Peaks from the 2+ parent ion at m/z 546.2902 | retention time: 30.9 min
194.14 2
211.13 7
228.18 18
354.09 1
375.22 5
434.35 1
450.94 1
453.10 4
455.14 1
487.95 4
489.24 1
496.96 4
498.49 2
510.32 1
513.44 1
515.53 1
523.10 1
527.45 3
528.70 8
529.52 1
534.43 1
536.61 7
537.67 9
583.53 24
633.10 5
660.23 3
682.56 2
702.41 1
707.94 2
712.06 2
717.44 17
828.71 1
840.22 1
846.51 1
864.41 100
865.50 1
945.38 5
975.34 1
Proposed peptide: VQFGGDE(me)VVK
How sure: likely
Lower-ranked matches: VQFGGD(me)EVVK (long shot)
Precursor neutral mass: 1090.566 Da
Fragment ions (top candidate): 864.41 = y(8), 228.18 = b(2), 717.44 = y(7), 211.13 = b(2)-NH3, 375.22 = b(3), 945.38 = b(9), 496.96 = y(9)^2+, 660.23 = y(6), 865.50 = y(8) isotope

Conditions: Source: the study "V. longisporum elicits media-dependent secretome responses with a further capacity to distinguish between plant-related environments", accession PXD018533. Source organism: Verticillium longisporum. Conditions of this sample: strain: Vl43; material: culture supernatant (exoproteome); medium: simulated xylem medium; time: 4 days in test medium after 4 days pre-culture. Proteolysis: trypsin. Acquisition details: instrument LTQ Orbitrap Velos, fragmentation CID. Fragment masses are of low resolution, good to about 0.5 m/z.